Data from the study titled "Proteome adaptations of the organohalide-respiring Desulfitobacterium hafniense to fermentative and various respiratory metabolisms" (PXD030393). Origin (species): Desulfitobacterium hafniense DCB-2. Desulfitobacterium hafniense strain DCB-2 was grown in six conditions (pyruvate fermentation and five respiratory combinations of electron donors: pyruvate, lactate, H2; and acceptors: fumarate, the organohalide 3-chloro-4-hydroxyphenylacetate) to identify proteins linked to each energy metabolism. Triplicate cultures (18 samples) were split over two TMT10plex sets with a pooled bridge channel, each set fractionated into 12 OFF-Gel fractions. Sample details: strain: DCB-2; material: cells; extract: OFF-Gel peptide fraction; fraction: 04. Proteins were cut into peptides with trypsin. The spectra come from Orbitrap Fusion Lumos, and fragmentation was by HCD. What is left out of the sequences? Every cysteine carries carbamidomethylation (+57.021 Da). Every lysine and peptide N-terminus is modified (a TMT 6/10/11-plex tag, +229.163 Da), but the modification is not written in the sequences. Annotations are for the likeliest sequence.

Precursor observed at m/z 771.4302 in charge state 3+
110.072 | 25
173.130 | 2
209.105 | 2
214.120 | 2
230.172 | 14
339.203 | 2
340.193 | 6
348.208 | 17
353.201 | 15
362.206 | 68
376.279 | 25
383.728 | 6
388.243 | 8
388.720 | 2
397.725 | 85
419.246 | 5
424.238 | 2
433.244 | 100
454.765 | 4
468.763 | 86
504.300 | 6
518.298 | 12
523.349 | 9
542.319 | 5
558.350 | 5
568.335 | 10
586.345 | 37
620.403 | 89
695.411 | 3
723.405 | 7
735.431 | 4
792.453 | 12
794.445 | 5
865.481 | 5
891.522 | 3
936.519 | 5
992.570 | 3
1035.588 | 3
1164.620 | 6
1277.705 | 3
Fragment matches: y1 376.279; y2 523.349; y3 620.403; y4 735.431; y5 792.453; y6 891.522; y7 992.570; y9 1164.620; y10 1277.705; b2 388.243; b4 586.345; b5 723.405; b5 2+ 362.206; b6 794.445; b6 2+ 397.725; b7 865.481; b7 2+ 433.244; b8 936.519; b8 2+ 468.763; b9 1035.588; b9 2+ 518.298; b4-H2O 568.335; b5-H2O 2+ 353.201; b6-H2O 2+ 388.720; b7-H2O 2+ 424.238; a4 558.350; a5 695.411; HA internal 209.105; AAA internal 214.120; immonium H 110.072; intact tag 230.172
Proposed peptides:
1. GTPTHAAAVIGDTVGDPFK 0.99
Modifications: only the fixed ones
Formula: C98[13C]8H168N24[15N]2O31
Cleavages seen: 15 of 18
Protein match: Putative K(+)-stimulated pyrophosphate-energized sodium pump (hppA, B8FXV7)
Observed mass: 2311.269 Da
Residues the ladder does not order: G1-T2, P3-T4, G11-D12